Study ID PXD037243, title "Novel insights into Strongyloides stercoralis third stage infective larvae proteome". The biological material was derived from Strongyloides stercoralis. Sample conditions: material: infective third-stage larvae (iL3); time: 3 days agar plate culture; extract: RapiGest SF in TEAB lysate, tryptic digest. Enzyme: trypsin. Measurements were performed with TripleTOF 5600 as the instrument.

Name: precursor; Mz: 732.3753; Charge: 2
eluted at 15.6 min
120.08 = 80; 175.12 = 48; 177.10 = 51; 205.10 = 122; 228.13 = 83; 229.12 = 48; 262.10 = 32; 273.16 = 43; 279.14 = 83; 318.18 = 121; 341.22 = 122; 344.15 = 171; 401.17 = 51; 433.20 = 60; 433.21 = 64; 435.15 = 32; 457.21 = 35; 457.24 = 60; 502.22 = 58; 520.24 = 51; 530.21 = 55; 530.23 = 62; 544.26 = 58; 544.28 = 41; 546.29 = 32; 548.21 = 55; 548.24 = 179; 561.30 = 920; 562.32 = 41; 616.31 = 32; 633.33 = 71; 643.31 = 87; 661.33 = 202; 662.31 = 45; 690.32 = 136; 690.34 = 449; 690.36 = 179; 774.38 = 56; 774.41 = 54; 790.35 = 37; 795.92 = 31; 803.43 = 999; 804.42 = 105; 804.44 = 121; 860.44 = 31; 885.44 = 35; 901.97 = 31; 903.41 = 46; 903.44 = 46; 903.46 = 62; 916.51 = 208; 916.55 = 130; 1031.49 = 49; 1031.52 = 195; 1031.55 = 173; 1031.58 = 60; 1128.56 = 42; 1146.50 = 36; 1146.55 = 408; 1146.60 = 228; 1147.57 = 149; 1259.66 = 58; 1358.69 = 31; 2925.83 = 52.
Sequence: GFIDDIIEPSTTR
Estimated probability: 99%
Modified residues: none | Share of listed intensity explained: 63% | Bonds covered: 8 of 12 | Measured neutral mass: 1462.736 Da | Order not shown by the fragments: G1-F2, P9-T12
Assigned peaks: 175.12: y1 | 561.30: y5 | 690.34: y6 | 803.43: y7 | 916.51: y8 | 1031.52: y9 | 1146.55: y10 | 1259.66: y11 | 205.10: b2 | 318.18: b3 | 433.21: b4 | 548.24: b5 | 661.33: b6 | 774.41: b7 | 903.44: b8 | 544.28: y5-17 | 1128.56: y10-18 | 530.23: b5-18 | 643.31: b6-18 | 885.44: b8-18 | 177.10: a2 | 520.24: a5 | 633.33: a6 | 344.15: internal-IDD | 120.08: imm. F